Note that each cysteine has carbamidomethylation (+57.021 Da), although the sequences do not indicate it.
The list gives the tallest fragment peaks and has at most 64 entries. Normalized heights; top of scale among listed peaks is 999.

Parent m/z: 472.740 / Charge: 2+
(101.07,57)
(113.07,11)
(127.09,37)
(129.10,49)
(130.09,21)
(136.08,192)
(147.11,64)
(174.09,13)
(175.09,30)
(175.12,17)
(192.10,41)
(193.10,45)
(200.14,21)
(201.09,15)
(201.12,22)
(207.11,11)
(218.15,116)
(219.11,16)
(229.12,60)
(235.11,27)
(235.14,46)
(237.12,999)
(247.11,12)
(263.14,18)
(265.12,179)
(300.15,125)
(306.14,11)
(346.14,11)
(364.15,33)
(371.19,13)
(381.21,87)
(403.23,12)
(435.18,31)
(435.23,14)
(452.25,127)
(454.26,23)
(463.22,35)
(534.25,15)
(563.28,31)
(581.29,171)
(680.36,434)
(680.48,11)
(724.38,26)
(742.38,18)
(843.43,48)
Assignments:
a2: 237.12
y6: 680.36
immonium Y: 136.08
b2: 265.12
y5: 581.29
y4: 452.25
VEA internal: 300.15
y2: 218.15
y3: 381.21
y1: 147.11
VE internal: 229.12
y1-18: 129.10
y7: 843.43
YV-28 internal: 235.14
YVEA internal: 463.22
EAY internal: 364.15
y5-18: 563.28
AY internal: 235.11
y2-17: 201.12
y2-18: 200.14
y1-17: 130.09
YV internal: 263.14
EA internal: 201.09
b2-18: 247.11
AY-28 internal: 207.11
EAY-18 internal: 346.14
AYA internal: 306.14
Best candidate: TYVEAYAK, 99%
Modified residues: none
Elemental formula: C44H65N9O14
Calculated monoisotopic mass: 943.4651 Da
Matched intensity: 87%
Observed mass: 943.465 Da
Residues whose order the peaks leave open: none

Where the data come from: Organism(s): Marchantia polymorpha. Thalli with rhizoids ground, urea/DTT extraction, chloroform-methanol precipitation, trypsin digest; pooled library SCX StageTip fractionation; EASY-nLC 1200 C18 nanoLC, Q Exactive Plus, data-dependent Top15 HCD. Sample conditions: run type: fraction series; material: thallus with rhizoids; pooled conditions: Tak-1, Tak-2, Mpfer-1, Mpmri-1; extract: strong cation exchange fractionation; fraction: SCX fraction 5. Protease: trypsin. Precursors were fragmented using HCD; instrument: Q Exactive Plus.